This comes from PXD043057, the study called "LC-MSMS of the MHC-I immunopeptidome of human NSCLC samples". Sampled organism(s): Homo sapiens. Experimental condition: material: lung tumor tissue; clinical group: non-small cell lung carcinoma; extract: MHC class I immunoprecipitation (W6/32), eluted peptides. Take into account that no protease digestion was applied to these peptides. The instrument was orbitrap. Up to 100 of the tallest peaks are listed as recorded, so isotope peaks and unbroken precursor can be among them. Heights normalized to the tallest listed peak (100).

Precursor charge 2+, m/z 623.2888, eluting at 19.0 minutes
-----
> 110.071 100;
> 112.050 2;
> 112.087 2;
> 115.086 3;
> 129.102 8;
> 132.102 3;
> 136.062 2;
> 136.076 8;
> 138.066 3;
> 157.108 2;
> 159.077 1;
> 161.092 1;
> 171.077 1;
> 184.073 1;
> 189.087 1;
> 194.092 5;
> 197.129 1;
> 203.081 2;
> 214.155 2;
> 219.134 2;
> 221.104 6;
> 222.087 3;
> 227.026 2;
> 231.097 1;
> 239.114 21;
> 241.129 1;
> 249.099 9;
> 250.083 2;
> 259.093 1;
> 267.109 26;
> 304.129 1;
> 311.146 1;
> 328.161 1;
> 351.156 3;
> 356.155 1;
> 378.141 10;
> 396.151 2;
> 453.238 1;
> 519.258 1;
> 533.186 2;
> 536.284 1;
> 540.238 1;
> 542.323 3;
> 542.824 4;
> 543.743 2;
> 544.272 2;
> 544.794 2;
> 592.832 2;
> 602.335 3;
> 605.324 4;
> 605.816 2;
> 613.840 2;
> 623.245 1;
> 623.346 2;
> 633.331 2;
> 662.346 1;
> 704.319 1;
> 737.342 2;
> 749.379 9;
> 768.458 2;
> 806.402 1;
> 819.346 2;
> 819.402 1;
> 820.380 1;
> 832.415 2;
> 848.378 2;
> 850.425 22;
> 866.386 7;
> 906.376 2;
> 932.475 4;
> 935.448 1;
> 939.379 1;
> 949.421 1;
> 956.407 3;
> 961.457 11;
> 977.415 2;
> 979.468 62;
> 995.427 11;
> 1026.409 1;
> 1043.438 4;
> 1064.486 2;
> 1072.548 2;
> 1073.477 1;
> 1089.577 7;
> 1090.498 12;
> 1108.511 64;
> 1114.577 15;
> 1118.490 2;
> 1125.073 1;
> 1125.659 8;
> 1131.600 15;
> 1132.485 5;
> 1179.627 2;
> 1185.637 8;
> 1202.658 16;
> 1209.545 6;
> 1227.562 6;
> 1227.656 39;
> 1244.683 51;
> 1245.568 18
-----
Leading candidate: HEETSTRDSAL, 0.99
Modified residues: none
Calculated monoisotopic mass: 1244.5633 Da
Explained intensity: 55%
Backbone bonds with an ion: 8 of 10
From protein: DDB1- and CUL4-associated factor 6 (DCAF6, Q58WW2)
Position in protein: 641-651
Organism: Homo sapiens
Stretches of unproven order: T6-D8
Annotated peaks: 110.071 Imm-H | 112.087 Imm-R-17 | 132.102 y1 | 159.077 int. SA | 161.092 int. TS-28 | 171.077 int. TS-18 | 189.087 int. TS | 231.097 int. ET | 239.114 a2 | 249.099 b2-18 | 259.093 int. EE | 267.109 b2 | 378.141 b3-18 | 396.151 b3 | 544.272 y5-17 | 662.346 y6 | 749.379 y7 | 832.415 y8-18 | 850.425 y8 | 939.379 b8-17 | 956.407 b8 | 961.457 y9-18 | 979.468 y9 | 1026.409 b9-17 | 1043.438 b9 | 1090.498 y10-18 | 1108.511 y10 | 1245.568 p